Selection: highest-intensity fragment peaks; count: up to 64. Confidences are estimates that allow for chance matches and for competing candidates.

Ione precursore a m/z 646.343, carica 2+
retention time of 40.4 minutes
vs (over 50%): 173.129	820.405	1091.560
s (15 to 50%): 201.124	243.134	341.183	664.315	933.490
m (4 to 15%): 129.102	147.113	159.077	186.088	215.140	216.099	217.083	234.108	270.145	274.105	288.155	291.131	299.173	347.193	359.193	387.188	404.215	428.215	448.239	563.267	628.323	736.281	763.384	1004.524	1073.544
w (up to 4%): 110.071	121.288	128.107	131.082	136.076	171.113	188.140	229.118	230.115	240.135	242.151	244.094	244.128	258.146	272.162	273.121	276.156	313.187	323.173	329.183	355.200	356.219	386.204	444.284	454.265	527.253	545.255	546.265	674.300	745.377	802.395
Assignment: TVSAIGVTDTAEK [confident, 99%]
Modified residues: none | Calculated mass: 1290.6667 Da | Explained intensity: 78% | Bond coverage: 11 of 12 | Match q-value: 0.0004 | Protein match: D-dopachrome decarboxylase (ddt, Q6IQL4) | Neutral mass: 1290.671 Da | Specificity: one end was not made by the enzyme | Order not shown by the fragments: T1-V2
Ions assigned: 129.102 = y1-H2O | 131.082 = internal-SA-CO | 147.113 = y1 | 159.077 = internal-SA | 171.113 = internal-IG | 173.129 = a2 | 201.124 = b2 | 217.083 = internal-TD | 242.151 = internal-AIG | 258.146 = y2-H2O | 270.145 = b3-H2O | 272.162 = internal-SAI | 276.156 = y2 | 288.155 = b3 | 329.183 = y3-H2O | 341.183 = b4-H2O | 347.193 = y3 | 359.193 = b4 | 448.239 = y4 | 454.265 = b5-H2O | 545.255 = y5-H2O | 563.267 = y5 | 664.315 = y6 | 745.377 = y7-H2O | 763.384 = y7 | 802.395 = y8-H2O | 820.405 = y8 | 933.490 = y9 | 1004.524 = y10 | 1073.544 = y11-H2O | 1091.560 = y11

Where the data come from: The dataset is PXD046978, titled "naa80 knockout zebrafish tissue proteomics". This one is from Danio rerio. Sample conditions: material: gut; genotype: wild type. Protease for the digest: trypsin. Mass spectrometer Orbitrap Exploris 480, fragmentation HCD.